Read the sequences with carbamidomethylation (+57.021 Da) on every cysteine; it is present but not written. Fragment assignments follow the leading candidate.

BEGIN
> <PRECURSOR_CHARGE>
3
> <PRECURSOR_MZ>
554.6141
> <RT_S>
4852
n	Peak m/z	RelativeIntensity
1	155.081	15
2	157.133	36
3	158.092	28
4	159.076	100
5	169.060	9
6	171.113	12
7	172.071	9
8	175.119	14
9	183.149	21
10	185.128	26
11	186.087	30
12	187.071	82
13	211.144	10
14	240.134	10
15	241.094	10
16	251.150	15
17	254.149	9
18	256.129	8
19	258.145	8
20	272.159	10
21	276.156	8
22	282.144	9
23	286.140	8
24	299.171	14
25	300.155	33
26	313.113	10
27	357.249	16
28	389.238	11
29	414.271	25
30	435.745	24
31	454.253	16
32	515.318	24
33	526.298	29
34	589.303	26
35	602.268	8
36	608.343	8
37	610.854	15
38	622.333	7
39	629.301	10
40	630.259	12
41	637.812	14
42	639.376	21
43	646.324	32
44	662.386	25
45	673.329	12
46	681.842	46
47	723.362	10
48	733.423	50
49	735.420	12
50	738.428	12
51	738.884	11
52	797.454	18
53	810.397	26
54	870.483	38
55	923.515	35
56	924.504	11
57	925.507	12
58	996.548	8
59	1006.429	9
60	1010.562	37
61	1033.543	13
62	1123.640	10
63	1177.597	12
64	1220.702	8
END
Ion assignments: 357.25 [y3 +PLK] | 414.27 [y4 +G] | 515.32 [y5 +T] | 662.39 [y6 +F] | 733.42 [y7 +A] | 870.48 [y8 +H] | 435.75 [y8++] | 1033.54 [y9 +Y] | 1177.60 [y11 +GS] | 589.30 [y11++] | 646.32 [y12++ +N] | 681.84 [y13++ +A] | 187.07 [b2 +DA] | 300.16 [b3 +L] | 637.81 [y12-NH3++] | 673.33 [y13-NH3++] | 169.06 [b2-H2O] | 282.14 [b3-H2O] | 159.08 [a2] | 272.16 [a3] | 155.08 [internal GP] | 157.13 [internal AL-CO] | 158.09 [internal AN-CO] | 172.07 [internal NG] | 183.15 [internal PL-CO] | 185.13 [internal AL] | 186.09 [internal AN] | 211.14 [internal PL] | 256.13 [internal TGP] | 299.17 [internal LAN]
Proposed sequence: DALANGSYHAFTGPLK
Estimated confidence: 0.99
Competing matches: none
Modifications: none; Chemical formula: C75H112N20O23; Calculated mass: 1660.8209 Da; Error: -0.3 ppm; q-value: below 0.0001; Protein match: Bmp family protein (SPO0648, Q5LVQ2); Position in protein: 307-322; Protein's organism: Ruegeria pomeroyi

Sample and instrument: The study covers Alteromonas macleodii and Ruegeria pomeroyi DSS-3. Conditions of this sample: strain: DSS-3; material: cells; medium: acetate. Digested with trypsin. Recorded on Orbitrap Fusion.